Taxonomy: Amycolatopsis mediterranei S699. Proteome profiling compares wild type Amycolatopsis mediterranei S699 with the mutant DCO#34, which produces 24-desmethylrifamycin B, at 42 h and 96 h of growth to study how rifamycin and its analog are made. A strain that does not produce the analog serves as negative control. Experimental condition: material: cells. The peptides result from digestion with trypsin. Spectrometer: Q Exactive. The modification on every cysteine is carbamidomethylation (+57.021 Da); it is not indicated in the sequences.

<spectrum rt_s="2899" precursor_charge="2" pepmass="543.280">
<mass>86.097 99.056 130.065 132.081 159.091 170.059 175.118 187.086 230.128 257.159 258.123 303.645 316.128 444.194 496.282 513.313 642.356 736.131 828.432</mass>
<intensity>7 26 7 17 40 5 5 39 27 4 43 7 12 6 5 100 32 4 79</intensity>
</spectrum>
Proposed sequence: AWWEPLAGR
How sure: very high
Alternative assignments: none found
Modified residues: none
Theoretical neutral mass: 1084.5454 Da
Bonds covered: 4 of 8
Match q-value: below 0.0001
Protein: dTDP-glucose 4,6-dehydratase (RAM_05125, A0A9R0NS09)
Position in protein: 316-324
Fragment assignments: 175.118 -> y1 | 513.313 -> y5 | 257.159 -> y5++ | 642.356 -> y6 | 828.432 -> y7 | 258.123 -> b2 | 496.282 -> y5-NH3 | 230.128 -> a2 | 316.128 -> internal WE | 86.097 -> immonium L/I | 159.091 -> immonium W